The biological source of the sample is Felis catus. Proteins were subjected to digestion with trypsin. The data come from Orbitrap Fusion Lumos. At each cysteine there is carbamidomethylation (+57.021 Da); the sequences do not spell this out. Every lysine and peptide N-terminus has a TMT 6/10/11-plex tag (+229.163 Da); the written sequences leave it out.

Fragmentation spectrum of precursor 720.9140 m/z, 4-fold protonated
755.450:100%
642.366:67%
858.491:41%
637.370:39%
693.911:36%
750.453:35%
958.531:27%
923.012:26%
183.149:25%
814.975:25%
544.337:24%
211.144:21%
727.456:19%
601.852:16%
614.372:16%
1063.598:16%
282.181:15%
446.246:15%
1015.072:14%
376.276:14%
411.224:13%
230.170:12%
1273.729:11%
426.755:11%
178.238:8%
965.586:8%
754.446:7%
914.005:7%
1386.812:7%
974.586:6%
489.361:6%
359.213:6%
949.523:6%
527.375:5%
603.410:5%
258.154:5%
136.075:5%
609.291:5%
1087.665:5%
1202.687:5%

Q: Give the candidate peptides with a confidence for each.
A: ESPVIPLAESELLADILEEARK [confident, 99%]

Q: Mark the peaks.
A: 183.149 = internal-IP-CO, 211.144 = internal-IP, 230.170 = tag ion, 282.181 = internal-PLA, 359.213 = b1, 376.276 = y1, 411.224 = internal-PLAE, 446.246 = b2, 544.337 = y7++, 601.852 = y8++, 603.410 = y3, 614.372 = a4, 637.370 = y9++, 642.366 = b4, 693.911 = y10++, 727.456 = a5, 750.453 = y11++, 755.450 = b5, 814.975 = y12++, 858.491 = y13++, 914.005 = y14-H2O++, 923.012 = y14++, 949.523 = y15-H2O++, 958.531 = y15++, 965.586 = b7, 974.586 = y6, 1015.072 = y16++, 1063.598 = y17++, 1087.665 = y7, 1202.687 = y8, 1273.729 = y9, 1386.812 = y10

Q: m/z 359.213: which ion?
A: m/z 359.213 is identified as b1, representing the first residue (E), charge 1+.

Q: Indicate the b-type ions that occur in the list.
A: b1, b2, b4, b5 and b7.